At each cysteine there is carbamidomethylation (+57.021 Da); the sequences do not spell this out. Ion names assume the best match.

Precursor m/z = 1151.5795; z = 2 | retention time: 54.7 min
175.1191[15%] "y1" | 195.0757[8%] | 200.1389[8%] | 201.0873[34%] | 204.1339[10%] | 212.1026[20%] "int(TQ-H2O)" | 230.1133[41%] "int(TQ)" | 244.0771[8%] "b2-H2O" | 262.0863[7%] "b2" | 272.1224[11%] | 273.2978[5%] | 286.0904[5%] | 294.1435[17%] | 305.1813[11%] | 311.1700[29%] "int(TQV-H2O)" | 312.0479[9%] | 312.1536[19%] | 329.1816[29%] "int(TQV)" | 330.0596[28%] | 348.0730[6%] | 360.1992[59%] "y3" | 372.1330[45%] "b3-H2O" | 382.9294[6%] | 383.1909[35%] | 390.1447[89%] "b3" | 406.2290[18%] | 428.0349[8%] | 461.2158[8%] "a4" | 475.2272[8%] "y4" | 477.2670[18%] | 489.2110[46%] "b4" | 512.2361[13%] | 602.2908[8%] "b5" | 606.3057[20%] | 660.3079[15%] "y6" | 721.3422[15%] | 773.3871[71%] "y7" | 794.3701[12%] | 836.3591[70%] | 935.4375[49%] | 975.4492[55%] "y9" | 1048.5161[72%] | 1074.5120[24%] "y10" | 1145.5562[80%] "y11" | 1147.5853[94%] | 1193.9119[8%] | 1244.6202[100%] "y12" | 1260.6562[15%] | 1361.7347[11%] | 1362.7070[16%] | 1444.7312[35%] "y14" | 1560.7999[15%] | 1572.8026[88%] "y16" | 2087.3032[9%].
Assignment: CTQVLQGATVVAVSDINADNAR [firm]
Modified residues: only the fixed ones | Theoretical neutral mass: 2301.1383 Da | Error: +2.7 ppm | Bond coverage: 15 of 21 | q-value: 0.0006 | Order not shown by the fragments: C1-T2, G7-A8, T9-V10, S14-D15, N17-A18, N20-A21

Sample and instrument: Digestion protease: trypsin.